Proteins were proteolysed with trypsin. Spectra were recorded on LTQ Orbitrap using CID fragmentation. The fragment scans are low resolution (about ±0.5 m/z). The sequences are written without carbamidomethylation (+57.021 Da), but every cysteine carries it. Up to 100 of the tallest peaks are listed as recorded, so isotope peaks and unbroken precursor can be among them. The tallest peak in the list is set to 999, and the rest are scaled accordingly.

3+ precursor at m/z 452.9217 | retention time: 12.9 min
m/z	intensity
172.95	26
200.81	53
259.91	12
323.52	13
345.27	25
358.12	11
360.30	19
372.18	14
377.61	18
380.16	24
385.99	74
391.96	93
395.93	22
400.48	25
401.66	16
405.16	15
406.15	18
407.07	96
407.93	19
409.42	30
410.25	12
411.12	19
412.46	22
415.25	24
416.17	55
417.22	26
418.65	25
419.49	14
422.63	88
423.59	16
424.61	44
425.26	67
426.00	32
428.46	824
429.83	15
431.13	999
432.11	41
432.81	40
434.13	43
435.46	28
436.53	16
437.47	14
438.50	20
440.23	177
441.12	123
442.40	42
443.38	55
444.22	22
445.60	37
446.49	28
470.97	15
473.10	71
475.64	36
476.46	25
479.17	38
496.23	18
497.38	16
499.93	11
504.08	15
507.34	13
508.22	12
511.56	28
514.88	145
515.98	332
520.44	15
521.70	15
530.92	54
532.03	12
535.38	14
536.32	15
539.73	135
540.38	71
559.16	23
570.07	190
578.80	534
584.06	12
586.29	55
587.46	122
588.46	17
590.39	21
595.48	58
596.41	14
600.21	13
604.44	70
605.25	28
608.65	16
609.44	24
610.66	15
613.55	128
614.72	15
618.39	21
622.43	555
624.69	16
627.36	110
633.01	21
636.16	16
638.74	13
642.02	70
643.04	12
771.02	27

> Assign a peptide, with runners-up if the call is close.
  ISQAKNELQTPK 0.99

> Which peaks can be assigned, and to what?
345.27: y3+
514.88: y9++
570.07: y10-H2O++
578.80: y10++
586.29: y5+
613.55: y11-H2O++
622.43: y11++